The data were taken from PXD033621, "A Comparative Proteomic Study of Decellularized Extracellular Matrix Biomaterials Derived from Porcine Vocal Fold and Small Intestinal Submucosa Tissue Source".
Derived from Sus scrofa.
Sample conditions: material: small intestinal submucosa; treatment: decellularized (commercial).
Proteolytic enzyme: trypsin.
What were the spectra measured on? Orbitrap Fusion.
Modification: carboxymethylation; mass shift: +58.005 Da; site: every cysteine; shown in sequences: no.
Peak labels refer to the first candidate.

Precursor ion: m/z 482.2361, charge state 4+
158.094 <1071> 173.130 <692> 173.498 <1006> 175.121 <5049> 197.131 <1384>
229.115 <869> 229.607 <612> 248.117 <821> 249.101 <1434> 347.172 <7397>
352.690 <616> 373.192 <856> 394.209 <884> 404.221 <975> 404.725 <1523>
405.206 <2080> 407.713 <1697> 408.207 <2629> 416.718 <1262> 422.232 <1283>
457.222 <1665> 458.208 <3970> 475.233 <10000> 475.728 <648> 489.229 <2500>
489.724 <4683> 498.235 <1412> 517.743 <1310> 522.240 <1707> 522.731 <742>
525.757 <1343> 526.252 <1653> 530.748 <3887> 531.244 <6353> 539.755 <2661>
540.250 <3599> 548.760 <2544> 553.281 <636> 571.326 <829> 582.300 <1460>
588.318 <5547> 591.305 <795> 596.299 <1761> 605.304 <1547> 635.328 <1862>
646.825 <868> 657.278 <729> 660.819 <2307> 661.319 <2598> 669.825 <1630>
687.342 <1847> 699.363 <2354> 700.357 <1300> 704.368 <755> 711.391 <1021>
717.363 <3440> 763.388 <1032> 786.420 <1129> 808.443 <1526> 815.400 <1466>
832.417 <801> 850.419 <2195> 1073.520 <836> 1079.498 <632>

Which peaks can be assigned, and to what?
[(175.121, "y1 +R"), (347.172, "y3 +GD"), (475.233, "y4 +Q"), (588.318, "y5 +I"), (717.363, "y6 +E"), (422.232, "b3 +QHR"), (704.368, "b6 +PGQ"), (352.690, "b6^2"), (416.718, "b7^2 +Q"), (498.235, "b8^2 +M(+31.99)"), (548.760, "b9^2 +T"), (605.304, "b10^2 +L"), (669.825, "b11^2 +E"), (158.094, "y1-NH3"), (457.222, "y4-H2O"), (458.208, "y4-NH3"), (229.115, "y4-H2O^2"), (229.607, "y4-NH3^2"), (248.117, "b2-H2O"), (249.101, "b2-NH3"), (404.221, "b3-H2O"), (405.206, "b3-NH3"), (687.342, "b6-NH3"), (815.400, "b7-NH3"), (407.713, "b7-H2O^2"), (408.207, "b7-NH3^2"), (489.229, "b8-H2O^2"), (489.724, "b8-NH3^2"), (539.755, "b9-H2O^2"), (540.250, "b9-NH3^2"), (596.299, "b10-H2O^2"), (660.819, "b11-H2O^2"), (661.319, "b11-H2O^2 iso1")]

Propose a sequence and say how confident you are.
QHRPGQQM(+31.99)TLEIQGDR (0.90)

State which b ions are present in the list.
b3, b6, b7, b8, b9, b10 and b11.

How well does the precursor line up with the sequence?
The deviation from the calculated m/z of 482.2366 is -1.1 ppm.

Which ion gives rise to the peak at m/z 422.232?
m/z 422.232 is due to b3, that is, the first 3 residues (QHR), charge 1+.

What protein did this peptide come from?
Complement C3 (A0A480RHT1), residues 572 to 587; the same sequence is also encoded elsewhere (other genes: 2).